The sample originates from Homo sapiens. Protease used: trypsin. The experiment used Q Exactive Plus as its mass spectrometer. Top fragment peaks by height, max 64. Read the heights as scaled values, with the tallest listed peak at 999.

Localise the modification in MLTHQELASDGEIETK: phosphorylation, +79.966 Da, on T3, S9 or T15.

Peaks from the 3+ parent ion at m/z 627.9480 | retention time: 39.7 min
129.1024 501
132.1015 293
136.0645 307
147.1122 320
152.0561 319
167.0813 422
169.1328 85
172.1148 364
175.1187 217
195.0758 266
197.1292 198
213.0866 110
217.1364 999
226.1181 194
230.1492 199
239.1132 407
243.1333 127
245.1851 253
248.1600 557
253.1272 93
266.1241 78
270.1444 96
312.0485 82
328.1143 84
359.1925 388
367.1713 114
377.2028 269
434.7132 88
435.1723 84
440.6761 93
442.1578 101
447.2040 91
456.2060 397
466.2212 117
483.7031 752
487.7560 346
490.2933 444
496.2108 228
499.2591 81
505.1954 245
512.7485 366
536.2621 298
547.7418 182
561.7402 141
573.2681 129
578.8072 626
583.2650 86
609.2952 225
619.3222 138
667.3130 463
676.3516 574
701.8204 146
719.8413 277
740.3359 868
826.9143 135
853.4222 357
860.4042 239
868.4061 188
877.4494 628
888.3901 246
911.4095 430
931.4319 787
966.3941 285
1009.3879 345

S9 bears the modification, and the peptide is MLTHQELAS[Phospho]DGEIETK. On the basis of b6 at 740.3359 and b7 at 853.4222, the site that fits is S9, not T3. S9 fits y2 at 248.1600, y4 at 490.2933 and y6 at 676.3516; the alternative, T15, fails to.

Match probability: 99%
Peak labels:
y1-H2O: 129.1024
y1: 147.1122
a2: 217.1364
y2-H2O: 230.1492
y2: 248.1600
y3-H2O: 359.1925
int(THQ): 367.1713
y3: 377.2028
y9-H3PO4++: 466.2212
y4: 490.2933
int(THQE): 496.2108
b11-H3PO4++: 583.2650
y5: 619.3222
y6: 676.3516
y13-H3PO4++: 719.8413
b6: 740.3359
y15-H3PO4++: 826.9143
b7: 853.4222
y8-H3PO4: 860.4042
y9-H3PO4: 931.4319